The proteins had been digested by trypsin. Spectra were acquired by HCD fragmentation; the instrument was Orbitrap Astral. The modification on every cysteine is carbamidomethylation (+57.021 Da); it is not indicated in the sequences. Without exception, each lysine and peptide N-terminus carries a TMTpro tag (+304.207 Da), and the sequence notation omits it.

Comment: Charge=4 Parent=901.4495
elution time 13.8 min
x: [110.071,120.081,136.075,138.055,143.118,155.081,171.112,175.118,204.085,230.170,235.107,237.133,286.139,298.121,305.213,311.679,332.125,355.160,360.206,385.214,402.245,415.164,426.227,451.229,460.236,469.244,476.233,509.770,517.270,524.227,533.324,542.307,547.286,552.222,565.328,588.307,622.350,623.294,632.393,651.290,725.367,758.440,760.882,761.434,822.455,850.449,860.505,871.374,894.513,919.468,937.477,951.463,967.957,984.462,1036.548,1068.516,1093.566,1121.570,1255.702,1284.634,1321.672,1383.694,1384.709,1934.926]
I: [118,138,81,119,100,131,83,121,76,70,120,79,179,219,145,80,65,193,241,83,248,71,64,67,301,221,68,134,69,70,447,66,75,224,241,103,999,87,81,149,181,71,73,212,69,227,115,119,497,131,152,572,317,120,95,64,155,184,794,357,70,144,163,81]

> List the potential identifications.
PYGPMSVGLDFSLPGMEHVYGIPEHADNLR, probability 99%

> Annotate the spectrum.
b3 (622.350); y8 (951.463); y11 (1284.634); y17++ (967.957); y3 (402.245); b2 (565.328); b5 (850.449); internal PGMEH (552.222); y10 (1121.570); y6 (725.367); internal GLD (286.139); y12 13C (1384.709); b8 (1093.566); b6 (937.477); internal PGMEHV (651.290); intact tag (305.213); y12 (1383.694); imm F (120.081); b6-H2O (919.468); internal GP (155.081); y1 (175.118); internal FS (235.107); imm H (110.071); y5 (588.307); internal GL-CO (143.118); b7 (1036.548); y3-NH3 (385.214); internal GL (171.112); imm Y (136.075); y17 (1934.926); internal HV (237.133); y13++ (760.882); internal PGME (415.164); b10 (1321.672); y4 (517.270); y8++ (476.233)

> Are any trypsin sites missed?
It has none.